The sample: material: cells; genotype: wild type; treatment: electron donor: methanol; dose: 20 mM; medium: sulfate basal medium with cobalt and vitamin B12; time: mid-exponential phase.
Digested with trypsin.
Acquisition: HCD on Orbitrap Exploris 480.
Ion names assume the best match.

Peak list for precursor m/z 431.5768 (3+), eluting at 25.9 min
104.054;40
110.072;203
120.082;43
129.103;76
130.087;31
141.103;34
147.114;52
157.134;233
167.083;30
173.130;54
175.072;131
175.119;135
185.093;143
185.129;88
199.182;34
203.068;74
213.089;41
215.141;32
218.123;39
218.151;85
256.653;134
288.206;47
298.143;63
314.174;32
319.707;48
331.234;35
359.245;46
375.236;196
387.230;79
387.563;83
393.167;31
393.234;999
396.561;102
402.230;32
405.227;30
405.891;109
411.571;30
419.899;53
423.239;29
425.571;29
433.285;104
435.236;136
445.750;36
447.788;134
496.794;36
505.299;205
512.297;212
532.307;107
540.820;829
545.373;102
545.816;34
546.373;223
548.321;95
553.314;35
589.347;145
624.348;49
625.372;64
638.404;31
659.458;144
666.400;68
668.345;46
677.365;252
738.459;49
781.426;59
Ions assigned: y1 +R (175.119); y2 +L (288.206); y3 +S (375.236); y4 +H (512.297); y4++ (256.653); y5 +L (625.372); y6 +L (738.459); y7++ +R (447.788); y8++ +D (505.299); y9++ +A (540.820); y10++ +P (589.347); y10+++ (393.234); b2 +DP (213.089); b6 (668.345); b7 +L (781.426); y8-NH3++ (496.794); y9-NH3++ (532.307); a2 (185.093); p-H2O+++ (425.571); int PADRL (553.314); int PADRLL (666.400); imm(H) (110.072)
Suggested sequence: DPADRLLHSLR
How sure: almost certain
Other candidates: -
Modifications: none
Formula: C55H93N19O17
Matched intensity: 56%
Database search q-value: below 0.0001
Measured neutral mass: 1291.709 Da